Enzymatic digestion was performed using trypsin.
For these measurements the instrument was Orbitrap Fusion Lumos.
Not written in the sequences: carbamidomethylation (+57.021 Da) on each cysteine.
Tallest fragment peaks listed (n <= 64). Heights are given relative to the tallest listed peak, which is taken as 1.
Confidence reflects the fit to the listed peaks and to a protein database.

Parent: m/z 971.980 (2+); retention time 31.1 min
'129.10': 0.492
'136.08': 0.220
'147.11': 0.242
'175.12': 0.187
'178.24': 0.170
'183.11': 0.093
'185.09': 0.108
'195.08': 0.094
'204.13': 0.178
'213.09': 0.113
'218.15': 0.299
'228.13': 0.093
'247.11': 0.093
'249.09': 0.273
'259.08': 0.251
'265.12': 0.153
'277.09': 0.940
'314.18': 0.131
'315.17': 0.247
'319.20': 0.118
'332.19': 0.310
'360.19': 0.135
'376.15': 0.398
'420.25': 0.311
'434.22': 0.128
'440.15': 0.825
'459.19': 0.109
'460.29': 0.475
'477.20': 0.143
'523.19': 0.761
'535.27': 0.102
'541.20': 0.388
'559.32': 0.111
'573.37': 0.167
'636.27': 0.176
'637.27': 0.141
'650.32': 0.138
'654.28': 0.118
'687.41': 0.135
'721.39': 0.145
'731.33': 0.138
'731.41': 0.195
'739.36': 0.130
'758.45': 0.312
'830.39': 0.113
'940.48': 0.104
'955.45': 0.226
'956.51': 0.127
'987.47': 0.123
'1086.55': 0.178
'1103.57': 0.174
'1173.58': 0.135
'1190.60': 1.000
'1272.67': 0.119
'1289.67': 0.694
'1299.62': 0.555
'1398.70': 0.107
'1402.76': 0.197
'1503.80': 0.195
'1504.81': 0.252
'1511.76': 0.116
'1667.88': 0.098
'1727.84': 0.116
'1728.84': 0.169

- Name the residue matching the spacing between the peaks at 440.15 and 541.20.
  Subtraction gives 101.05, which matches the residue mass of threonine (T) (101.05).

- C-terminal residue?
  K (lysine).

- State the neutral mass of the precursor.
  1941.945 Da [(m/z − 1.00728) × 2].

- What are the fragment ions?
  147.11 y1 +K, 204.13 y2 +G, 332.19 y3 +Q, 460.29 y4 +K, 573.37 y5 +L, 687.41 y6 +N, 758.45 y7 +A, 1103.57 y10 +ESE, 1190.60 y11 +S, 1289.67 y12 +V, 1402.76 y13 +I, 1503.80 y14 +T, 277.09 b2 +M[+15.9949]E, 440.15 b3 +Y, 541.20 b4 +T, 654.28 b5 +I, 129.10 y1-H2O, 314.18 y3-H2O, 315.17 y3-NH3, 956.51 y9-H2O, 1086.55 y10-NH3, 1173.58 y11-NH3, 213.09 b2-CH4SO, 259.08 b2-H2O, 376.15 b3-CH4SO, 477.20 b4-CH4SO, 523.19 b4-H2O, 636.27 b5-H2O, 249.09 a2, 228.13 NL internal, 247.11 YT-H2O internal, 265.12 YT internal, 136.08 imm Y, 1504.81 y14 isotope

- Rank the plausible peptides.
  M[+15.9949]EYTIVSESEANLKQGK
Confidence: 0.90

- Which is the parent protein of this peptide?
  Transcription elongation factor GreA (greA, A0A0S3UJR8), residues 100 to 116.

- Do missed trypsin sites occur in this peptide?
  Yes; the enzyme missed 1, after K14.

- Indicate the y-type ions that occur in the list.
  y1, y2, y3, y4, y5, y6, y7, y10, y11, y12, y13 and y14.

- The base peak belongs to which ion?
  m/z 1190.60 is y11: the last 11 residues (SESEANLKQGK), charge 1+.